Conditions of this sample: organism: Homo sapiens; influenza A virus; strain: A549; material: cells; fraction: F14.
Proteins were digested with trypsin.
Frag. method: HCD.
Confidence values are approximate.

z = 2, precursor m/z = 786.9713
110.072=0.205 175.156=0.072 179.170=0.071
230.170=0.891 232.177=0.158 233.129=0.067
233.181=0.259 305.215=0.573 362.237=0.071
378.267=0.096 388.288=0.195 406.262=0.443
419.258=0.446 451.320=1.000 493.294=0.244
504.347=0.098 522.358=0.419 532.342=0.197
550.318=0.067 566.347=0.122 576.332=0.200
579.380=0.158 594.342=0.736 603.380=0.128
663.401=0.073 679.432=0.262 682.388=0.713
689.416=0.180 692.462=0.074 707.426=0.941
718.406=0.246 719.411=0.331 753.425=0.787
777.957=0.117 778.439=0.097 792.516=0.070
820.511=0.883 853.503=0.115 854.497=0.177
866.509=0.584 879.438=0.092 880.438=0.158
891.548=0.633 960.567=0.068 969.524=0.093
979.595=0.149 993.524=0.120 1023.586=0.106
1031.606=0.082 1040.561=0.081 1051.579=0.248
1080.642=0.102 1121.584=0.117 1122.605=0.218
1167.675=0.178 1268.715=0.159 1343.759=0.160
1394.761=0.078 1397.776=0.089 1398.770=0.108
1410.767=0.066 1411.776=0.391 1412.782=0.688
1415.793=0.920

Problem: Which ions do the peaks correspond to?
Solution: {"305.215": "intact tag", "378.267": "a1", "406.262": "b1", "451.320": "y1", "493.294": "b2", "504.347": "y2-H2O", "522.358": "y2", "566.347": "a3", "576.332": "b3-H2O", "594.342": "b3", "679.432": "a4", "682.388": "y3", "689.416": "b4-H2O", "707.426": "b4", "753.425": "y4", "777.957": "precursor-H2O++", "792.516": "a5", "820.511": "b5", "866.509": "y5", "891.548": "b6", "979.595": "y6", "1023.586": "a7", "1051.579": "b7", "1080.642": "y7", "1167.675": "y8"}

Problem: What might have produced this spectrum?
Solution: [TMTpro]-TSTILAC[Carbamidomethyl]AK[TMTpro], secure

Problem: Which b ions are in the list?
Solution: b1, b2, b3, b4, b5, b6 and b7.

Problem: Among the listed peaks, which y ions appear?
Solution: y1, y2, y3, y4, y5, y6, y7 and y8.